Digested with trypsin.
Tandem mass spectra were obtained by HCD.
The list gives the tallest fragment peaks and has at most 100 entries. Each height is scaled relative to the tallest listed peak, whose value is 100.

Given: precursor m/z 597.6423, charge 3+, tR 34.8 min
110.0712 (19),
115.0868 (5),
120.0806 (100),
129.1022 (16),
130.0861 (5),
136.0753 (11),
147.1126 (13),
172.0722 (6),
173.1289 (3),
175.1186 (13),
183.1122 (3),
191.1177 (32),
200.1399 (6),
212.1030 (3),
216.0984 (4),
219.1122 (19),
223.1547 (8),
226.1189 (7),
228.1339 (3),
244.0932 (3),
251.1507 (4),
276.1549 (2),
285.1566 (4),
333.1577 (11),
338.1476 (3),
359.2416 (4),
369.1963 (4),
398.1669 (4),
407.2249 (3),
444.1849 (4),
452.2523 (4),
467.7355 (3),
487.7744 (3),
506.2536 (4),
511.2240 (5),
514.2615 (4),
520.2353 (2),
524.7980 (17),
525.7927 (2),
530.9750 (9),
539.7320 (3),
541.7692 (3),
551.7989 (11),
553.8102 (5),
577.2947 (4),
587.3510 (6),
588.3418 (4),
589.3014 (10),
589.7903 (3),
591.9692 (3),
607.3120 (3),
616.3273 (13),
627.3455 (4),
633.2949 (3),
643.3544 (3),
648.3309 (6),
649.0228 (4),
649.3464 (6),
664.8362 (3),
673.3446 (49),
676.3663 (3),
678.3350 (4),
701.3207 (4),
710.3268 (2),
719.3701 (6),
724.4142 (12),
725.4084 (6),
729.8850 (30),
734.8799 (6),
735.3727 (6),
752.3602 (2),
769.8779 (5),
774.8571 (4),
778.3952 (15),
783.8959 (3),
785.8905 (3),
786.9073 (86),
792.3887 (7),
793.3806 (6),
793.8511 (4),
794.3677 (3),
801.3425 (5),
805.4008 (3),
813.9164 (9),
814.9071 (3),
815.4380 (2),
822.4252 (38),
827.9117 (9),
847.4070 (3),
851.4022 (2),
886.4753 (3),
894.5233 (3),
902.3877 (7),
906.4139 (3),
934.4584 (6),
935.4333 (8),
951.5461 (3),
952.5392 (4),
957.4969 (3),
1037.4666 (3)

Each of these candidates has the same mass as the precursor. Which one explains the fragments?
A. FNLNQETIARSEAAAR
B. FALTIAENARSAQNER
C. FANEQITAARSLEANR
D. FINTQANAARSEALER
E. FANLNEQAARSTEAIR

E = FANLNEQAARSTEAIR. Ion types: b and y; matched: 3 for A, 4 for B, 6 for C, 2 for D and 14 for E.

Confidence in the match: 99%
Annotated peaks: 175.1186 is y1, 359.2416 is y3, 676.3663 is y6, 452.2523 is y8^2, 487.7744 is y9^2, 551.7989 is y10^2, 616.3273 is y11^2, 673.3446 is y12^2, 729.8850 is y13^2, 786.9073 is y14^2, 822.4252 is y15^2, 219.1122 is b2, 333.1577 is b3, 752.3602 is b14^2, 815.4380 is y7-NH3, 886.4753 is y8-NH3, 957.4969 is y9-NH3, 607.3120 is y11-H2O^2, 664.8362 is y12-NH3^2, 778.3952 is y14-NH3^2, 813.9164 is y15-NH3^2, 191.1177 is a2, 591.9692 is precursor-NH3^3, 200.1399 is int(NL-CO), 216.0984 is int(NE-CO), 228.1339 is int(NL), 244.0932 is int(NE), 120.0806 is imm. F